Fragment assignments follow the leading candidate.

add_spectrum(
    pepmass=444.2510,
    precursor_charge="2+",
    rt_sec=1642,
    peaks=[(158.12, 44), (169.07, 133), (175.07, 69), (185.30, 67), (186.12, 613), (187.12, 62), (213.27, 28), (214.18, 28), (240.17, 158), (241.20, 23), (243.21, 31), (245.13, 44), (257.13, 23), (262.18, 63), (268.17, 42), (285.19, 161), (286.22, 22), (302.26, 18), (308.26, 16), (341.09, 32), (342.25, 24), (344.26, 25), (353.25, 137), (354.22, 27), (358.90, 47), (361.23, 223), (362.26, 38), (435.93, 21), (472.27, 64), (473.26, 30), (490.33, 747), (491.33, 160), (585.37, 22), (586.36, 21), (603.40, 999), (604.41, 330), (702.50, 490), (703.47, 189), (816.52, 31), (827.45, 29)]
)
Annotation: 175.07 = y1 +R, 262.18 = y2 +S, 361.23 = y3 +V, 490.33 = y4 +E, 603.40 = y5 +L, 702.50 = y6 +V, 816.52 = y7 +N, 186.12 = b2 +AN, 285.19 = b3 +V, 245.13 = y2-NH3, 344.26 = y3-NH3, 472.27 = y4-H2O, 585.37 = y5-H2O, 169.07 = b2-NH3, 268.17 = b3-NH3, 257.13 = a3, 362.26 = y3 isotope, 491.33 = y4 isotope, 604.41 = y5 isotope, 703.47 = y6 isotope
What it could be: {"ANVLEVSR": "99%"}
Modifications: none | Chemical formula: C37H66N12O13 | Calculated monoisotopic mass: 886.4872 Da | Cleavages seen: 7 of 7 | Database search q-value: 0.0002 | Precursor neutral mass: 886.487 Da | Order taken from the database: none

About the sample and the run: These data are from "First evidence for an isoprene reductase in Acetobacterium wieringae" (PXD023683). Recorded for this sample: organism: enrichment culture (Acetobacterium wieringae and Comamonas sp.); material: cells; medium: H2/bicarbonate minimal medium; treatment: no isoprene; time: 10 days. Protease used: trypsin. Peptides were fragmented with HCD and the spectra were recorded on Orbitrap Fusion Lumos. Low-resolution MS/MS; allow 0.5 m/z on fragment masses.